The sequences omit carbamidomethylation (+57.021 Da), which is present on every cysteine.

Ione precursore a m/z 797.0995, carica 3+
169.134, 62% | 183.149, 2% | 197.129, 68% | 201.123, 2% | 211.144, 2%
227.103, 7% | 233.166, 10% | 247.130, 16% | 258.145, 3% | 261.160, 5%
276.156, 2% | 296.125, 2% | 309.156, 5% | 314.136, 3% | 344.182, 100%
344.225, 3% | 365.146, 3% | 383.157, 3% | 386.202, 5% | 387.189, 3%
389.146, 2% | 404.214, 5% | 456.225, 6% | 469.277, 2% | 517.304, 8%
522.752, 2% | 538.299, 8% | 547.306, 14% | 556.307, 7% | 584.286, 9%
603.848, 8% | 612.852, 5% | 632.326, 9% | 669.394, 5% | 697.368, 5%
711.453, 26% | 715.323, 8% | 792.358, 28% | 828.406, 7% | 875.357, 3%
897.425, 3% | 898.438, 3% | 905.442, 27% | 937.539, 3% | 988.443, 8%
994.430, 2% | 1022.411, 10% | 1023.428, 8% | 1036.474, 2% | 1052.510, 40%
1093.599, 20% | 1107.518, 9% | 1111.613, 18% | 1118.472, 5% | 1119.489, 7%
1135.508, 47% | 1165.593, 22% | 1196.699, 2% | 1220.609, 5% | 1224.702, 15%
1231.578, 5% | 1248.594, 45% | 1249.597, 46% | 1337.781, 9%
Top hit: ASLGRILPESSILFLCDLQEK
Confidence: very strong
Mods: only the fixed ones; Formula: C106H177N27O33S; Theoretical neutral mass: 2388.2723 Da; Bond coverage: 11 of 20; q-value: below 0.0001; Source protein: Isochorismatase domain-containing protein 2A (Isoc2a, P85094); Location: 6-26; Neutral mass: 2388.277 Da; Order not fixed by the main ion series: A1-L7, P8-E9, E20-K21
Fragment annotation: y2-H2O at 258.145, y2 at 276.156, internal-PES-H2O at 296.125, internal-PES at 314.136, y3-H2O at 386.202, y3-NH3 at 387.189, y3 at 404.214, b9^2 at 469.277, y4 at 517.304, b11-H2O^2 at 547.306, b11^2 at 556.307, b12-H2O^2 at 603.848, b12^2 at 612.852, y5 at 632.326, b13^2 at 669.394, b7 at 711.453, y6 at 792.358, y7 at 905.442, y8 at 1052.510, b11-H2O at 1093.599, b11 at 1111.613, y9 at 1165.593, a12 at 1196.699, b12 at 1224.702, b13 at 1337.781

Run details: Organism of origin: Mus musculus. Experimental condition: material: primary hepatocytes; genotype: liver-specific Cluh knockout. The peptides result from digestion with trypsin. Instrument used: Q Exactive. Fragmentation used: HCD.